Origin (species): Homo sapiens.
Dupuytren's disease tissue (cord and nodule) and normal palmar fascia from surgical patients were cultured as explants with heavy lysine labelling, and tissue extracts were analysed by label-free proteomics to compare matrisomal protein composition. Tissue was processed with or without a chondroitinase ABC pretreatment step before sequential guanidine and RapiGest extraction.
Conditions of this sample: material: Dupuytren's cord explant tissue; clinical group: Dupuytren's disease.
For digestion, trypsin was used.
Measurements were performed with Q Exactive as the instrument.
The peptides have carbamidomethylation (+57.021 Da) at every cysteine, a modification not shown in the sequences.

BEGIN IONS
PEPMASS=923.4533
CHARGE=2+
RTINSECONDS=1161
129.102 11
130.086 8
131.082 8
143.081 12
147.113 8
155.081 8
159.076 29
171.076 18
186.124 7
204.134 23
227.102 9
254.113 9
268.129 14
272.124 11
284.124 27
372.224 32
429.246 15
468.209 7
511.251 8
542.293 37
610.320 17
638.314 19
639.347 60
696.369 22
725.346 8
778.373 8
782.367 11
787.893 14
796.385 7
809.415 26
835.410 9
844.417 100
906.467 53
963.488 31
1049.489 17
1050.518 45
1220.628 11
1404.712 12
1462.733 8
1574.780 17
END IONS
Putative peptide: TGP(ox)P(ox)GPSGISGPP(ox)GPP(ox)GPAGK [0.75]
Measured neutral mass: 1844.892 Da
Identified fragments: y1 147.113 | y2 204.134 | y4 372.224 | y5 429.246 | y6 542.293 | y7 639.347 | y8 696.369 | y9 809.415 | y10 906.467 | y11 963.488 | y12 1050.518 | y14 1220.628 | y16 1404.712 | y18 1574.780 | y18^2 787.893 | y19^2 844.417 | b2 159.076 | b3 272.124 | b9 796.385 | y1-H2O 129.102 | y1-NH3 130.086 | y2-H2O 186.124 | y19-H2O^2 835.410 | b3-H2O 254.113 | b9-H2O 778.373 | a2 131.082 | GP(ox)-CO internal 143.081 | GP internal 155.081 | GP(ox) internal 171.076 | P(ox)P(ox) internal 227.102 | P(ox)GP internal 268.129 | GP(ox)P(ox) internal 284.124 | P(ox)P(ox)GPS internal 468.209